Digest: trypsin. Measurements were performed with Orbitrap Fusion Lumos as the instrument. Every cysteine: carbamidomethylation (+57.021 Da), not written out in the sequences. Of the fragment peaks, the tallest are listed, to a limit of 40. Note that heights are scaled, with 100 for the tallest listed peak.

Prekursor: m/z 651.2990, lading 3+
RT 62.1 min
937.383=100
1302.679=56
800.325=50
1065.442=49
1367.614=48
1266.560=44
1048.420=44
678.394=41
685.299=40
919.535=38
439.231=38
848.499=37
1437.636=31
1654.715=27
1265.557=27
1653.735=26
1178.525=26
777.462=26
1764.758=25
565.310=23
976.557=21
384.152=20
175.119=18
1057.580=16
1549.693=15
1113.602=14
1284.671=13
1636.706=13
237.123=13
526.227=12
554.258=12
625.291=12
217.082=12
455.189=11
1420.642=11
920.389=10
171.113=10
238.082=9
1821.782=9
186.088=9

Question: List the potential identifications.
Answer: LGQSEATSLQHDMDTYR
Assignment confidence: confident
Next best: none close

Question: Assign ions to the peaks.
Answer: 175.119 [y1] | 439.231 [y3] | 554.258 [y4] | 685.299 [y5] | 800.325 [y6] | 937.383 [y7] | 1065.442 [y8] | 1178.525 [y9] | 1265.557 [y10] | 1437.636 [y12] | 171.113 [b2] | 1048.420 [y8-NH3] | 1764.758 [y15-NH3] | 1821.782 [y16-NH3] | 625.291 [b12-H2O^2] | 186.088 [int GQ] | 217.082 [int SE]

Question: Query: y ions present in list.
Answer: y1, y3, y4, y5, y6, y7, y8, y9, y10 and y12.

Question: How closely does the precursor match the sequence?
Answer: Since the calculated m/z is 651.2987, the error works out to +0.5 ppm.

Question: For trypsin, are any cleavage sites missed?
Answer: Zero.

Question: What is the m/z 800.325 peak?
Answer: The ion at m/z 800.325 is y6, corresponding to the last 6 residues (DMDTYR), charge 1+.